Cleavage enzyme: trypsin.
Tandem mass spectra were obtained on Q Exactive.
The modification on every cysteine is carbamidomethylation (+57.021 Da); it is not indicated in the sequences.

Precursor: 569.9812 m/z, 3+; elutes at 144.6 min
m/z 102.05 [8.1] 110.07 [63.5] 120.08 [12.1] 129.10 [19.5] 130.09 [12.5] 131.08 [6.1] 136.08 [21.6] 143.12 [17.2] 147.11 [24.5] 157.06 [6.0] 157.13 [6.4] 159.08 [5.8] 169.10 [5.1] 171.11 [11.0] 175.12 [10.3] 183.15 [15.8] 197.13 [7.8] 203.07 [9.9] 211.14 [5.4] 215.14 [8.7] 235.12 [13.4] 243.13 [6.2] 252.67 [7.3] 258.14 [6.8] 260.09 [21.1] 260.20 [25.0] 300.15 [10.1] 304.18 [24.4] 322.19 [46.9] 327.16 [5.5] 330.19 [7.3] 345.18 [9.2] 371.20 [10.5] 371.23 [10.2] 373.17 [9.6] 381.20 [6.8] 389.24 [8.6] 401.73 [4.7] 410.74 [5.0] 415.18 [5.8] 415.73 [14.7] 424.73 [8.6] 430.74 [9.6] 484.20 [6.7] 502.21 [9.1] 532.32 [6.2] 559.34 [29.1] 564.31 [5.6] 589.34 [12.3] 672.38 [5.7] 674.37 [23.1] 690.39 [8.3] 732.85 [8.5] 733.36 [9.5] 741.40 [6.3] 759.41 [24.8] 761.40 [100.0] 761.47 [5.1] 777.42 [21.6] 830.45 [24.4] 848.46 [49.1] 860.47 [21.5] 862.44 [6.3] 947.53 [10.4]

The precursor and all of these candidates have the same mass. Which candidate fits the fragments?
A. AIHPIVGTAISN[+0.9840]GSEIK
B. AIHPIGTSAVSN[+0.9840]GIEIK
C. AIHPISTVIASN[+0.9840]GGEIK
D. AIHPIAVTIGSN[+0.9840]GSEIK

Option B. Matched b and y ion counts: 5 for A, 17 for B, 5 for C and 5 for D.

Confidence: confident
Interpreted peaks:
147.11 → y(1)
260.20 → y(2)
389.24 → y(3)
559.34 → y(5)
674.37 → y(6)
761.40 → y(7)
381.20 → y(7)++
860.47 → y(8)
430.74 → y(8)++
322.19 → b(3)
532.32 → b(5)
589.34 → b(6)
690.39 → b(7)
777.42 → b(8)
848.46 → b(9)
424.73 → b(9)++
947.53 → b(10)
129.10 → y(1)-H2O
130.09 → y(1)-NH3
371.23 → y(3)-H2O
304.18 → b(3)-H2O
672.38 → b(7)-H2O
759.41 → b(8)-H2O
830.45 → b(9)-H2O
415.73 → b(9)-H2O++
157.13 → a(2)
131.08 → GT-CO internal
143.12 → IG-CO internal
159.08 → GT internal
171.11 → IG internal
183.15 → PI-CO internal
203.07 → SN[+0.9840] internal
211.14 → PI internal
215.14 → IE-CO internal
235.12 → HP internal
243.13 → IE internal
258.14 → SAV internal
260.09 → SN[+0.9840]G internal
300.15 → GIE internal
345.18 → SAVS internal
373.17 → AVSN[+0.9840] internal
415.18 → N[+0.9840]GIE internal
102.05 → immonium E
110.07 → immonium H